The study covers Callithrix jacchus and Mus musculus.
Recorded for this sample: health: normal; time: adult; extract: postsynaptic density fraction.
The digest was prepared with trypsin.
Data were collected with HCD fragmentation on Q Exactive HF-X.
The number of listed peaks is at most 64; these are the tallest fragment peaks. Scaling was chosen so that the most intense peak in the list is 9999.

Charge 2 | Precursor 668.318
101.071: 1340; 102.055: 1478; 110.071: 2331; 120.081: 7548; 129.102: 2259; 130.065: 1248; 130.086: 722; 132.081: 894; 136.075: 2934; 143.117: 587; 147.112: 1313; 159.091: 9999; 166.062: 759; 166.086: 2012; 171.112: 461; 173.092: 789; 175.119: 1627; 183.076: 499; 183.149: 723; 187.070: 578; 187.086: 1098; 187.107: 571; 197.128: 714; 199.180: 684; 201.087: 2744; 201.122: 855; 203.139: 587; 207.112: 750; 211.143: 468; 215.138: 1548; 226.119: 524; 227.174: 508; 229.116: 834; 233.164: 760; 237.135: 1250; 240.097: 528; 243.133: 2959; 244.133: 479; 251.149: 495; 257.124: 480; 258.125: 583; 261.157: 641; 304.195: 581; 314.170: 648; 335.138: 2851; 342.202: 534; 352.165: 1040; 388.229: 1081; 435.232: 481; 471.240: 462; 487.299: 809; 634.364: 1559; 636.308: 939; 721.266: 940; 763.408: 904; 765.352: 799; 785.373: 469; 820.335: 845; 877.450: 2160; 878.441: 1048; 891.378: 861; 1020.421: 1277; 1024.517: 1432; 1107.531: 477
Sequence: IEVEGEQQAWF
Reliability: 0.75
Measured neutral mass: 1334.621 Da
Interpreted peaks: 101.071 is imm Q; 102.055 is imm E; 120.081 is imm F; 159.091 is imm W; 166.086 is y1; 215.138 is a2; 243.133 is b2; 342.202 is b3; 352.165 is y2; 471.240 is b4; 785.373 is b7